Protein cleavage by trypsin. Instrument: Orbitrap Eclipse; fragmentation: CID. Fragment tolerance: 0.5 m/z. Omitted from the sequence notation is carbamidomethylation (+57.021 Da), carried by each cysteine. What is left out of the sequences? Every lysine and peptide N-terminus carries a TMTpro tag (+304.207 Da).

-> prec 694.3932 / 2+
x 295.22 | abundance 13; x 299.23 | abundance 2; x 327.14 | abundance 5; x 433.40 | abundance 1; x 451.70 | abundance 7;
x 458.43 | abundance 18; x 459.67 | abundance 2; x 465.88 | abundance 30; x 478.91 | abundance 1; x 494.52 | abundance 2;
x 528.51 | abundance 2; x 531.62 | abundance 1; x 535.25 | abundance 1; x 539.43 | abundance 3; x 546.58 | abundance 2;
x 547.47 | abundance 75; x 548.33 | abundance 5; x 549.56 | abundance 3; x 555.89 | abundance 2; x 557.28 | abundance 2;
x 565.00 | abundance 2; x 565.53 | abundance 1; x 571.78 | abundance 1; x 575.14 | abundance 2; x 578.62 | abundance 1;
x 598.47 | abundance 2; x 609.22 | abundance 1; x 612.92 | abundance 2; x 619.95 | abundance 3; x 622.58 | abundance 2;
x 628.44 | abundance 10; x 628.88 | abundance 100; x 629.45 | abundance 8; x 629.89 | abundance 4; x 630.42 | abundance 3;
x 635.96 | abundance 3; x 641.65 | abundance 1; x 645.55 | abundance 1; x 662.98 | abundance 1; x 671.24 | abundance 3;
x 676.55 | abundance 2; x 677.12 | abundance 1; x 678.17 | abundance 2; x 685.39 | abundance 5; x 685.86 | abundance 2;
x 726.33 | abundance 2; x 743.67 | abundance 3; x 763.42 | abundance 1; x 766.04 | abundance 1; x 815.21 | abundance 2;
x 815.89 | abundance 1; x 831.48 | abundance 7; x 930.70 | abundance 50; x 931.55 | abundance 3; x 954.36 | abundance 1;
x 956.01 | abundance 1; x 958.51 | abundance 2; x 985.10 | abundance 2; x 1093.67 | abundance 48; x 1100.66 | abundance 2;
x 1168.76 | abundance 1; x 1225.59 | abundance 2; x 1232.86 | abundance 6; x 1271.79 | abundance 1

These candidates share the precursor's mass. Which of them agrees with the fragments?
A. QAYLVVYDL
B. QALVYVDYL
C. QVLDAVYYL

The answer is C. b and y ions matched in the spectrum: 2 for A, 4 for B and 11 for C.

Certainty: high
Matched peaks:
| m/z | ion |
|---|---|
| 295.22 | y(2) |
| 458.43 | y(3) |
| 831.48 | b(5) |
| 930.70 | b(6) |
| 1093.67 | b(7) |
| 539.43 | y(4)-H2O |
| 628.44 | y(5) or b(3)-NH3 |
| 685.39 | precursor-H2O²⁺ |
| 931.55 | b(6) 13C |